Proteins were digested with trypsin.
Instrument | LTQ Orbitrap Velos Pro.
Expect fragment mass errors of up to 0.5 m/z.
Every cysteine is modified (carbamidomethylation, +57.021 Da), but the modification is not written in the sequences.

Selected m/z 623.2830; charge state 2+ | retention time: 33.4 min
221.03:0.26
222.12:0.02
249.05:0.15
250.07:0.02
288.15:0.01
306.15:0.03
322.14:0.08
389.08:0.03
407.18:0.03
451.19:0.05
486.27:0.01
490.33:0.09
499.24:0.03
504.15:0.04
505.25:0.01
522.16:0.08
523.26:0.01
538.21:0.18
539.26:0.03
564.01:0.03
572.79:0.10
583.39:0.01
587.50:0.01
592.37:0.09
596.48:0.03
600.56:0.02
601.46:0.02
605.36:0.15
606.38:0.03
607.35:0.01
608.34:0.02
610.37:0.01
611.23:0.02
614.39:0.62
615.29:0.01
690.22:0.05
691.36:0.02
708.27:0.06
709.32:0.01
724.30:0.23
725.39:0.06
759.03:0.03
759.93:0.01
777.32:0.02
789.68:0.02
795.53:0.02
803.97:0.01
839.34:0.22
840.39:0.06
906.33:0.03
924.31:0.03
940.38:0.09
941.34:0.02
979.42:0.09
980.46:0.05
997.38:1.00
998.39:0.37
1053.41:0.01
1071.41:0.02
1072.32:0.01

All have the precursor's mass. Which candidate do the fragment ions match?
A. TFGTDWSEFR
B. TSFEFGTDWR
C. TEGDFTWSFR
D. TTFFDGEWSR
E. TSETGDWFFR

Best fit: A
Matched b and y ions by option: 17 for A, 2 for B, 5 for C, 3 for D and 5 for E.

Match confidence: 0.99
Fragment assignments: 221.03: a2; 249.05: b2; 306.15: b3; 322.14: y2; 389.08: b4-H2O; 407.18: b4; 451.19: y3; 490.33: y8-H2O++; 499.24: y8++; 504.15: b5-H2O; 505.25: b5-H2O isotope; 522.16: b5; 523.26: b5 isotope; 538.21: y4; 539.26: y4 isotope; 572.79: y9++; 614.39: precursor-H2O++; 690.22: b6-H2O; 691.36: b6-H2O isotope; 708.27: b6; 709.32: b6 isotope; 724.30: y5; 725.39: y5 isotope; 839.34: y6; 840.39: y6 isotope; 906.33: b8-H2O; 924.31: b8; 940.38: y7; 941.34: y7 isotope; 979.42: y8-H2O; 997.38: y8; 998.39: y8 isotope; 1071.41: b9; 1072.32: b9 isotope